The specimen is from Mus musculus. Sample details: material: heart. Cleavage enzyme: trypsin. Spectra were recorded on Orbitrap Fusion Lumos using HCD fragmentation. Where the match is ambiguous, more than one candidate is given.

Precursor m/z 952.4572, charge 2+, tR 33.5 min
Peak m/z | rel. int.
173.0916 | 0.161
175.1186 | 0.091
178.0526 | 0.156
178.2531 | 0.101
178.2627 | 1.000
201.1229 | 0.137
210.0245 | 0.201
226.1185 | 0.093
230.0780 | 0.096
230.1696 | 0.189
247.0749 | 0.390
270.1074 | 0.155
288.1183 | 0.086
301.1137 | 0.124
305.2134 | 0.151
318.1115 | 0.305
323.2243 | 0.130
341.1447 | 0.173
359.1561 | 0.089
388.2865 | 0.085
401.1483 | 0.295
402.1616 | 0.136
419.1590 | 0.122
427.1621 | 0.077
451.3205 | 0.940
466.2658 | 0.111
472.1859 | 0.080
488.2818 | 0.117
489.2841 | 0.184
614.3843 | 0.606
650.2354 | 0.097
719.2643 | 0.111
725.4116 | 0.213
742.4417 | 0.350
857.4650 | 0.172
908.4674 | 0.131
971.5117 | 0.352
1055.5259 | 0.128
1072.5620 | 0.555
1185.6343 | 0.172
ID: MDATANDITNDQYK(+304.21) (99%)
Formula: C73[13C]7H127N19[15N]2O30S; Monoisotopic mass: 1902.8954 Da; Bond coverage: 10 of 13
Annotated peaks:
| m/z | ion |
|---|---|
| 451.32 | y1 |
| 614.38 | y2 |
| 742.44 | y3 |
| 857.47 | y4 |
| 971.51 | y5 |
| 1072.56 | y6 |
| 1185.63 | y7 |
| 247.07 | b2 |
| 318.11 | b3 |
| 419.16 | b4 |
| 719.26 | b7 |
| 725.41 | y3-NH3 |
| 1055.53 | y6-NH3 |
| 401.15 | b4-H2O |
| 472.19 | b5-H2O |
| 173.09 | internal-AT |
| 230.08 | internal-ND |
| 270.11 | internal-DAT-H2O |
| 288.12 | internal-DAT |
| 301.11 | internal-AND |
| 359.16 | internal-DATA |
| 402.16 | internal-TAND |
| 305.21 | intact tag |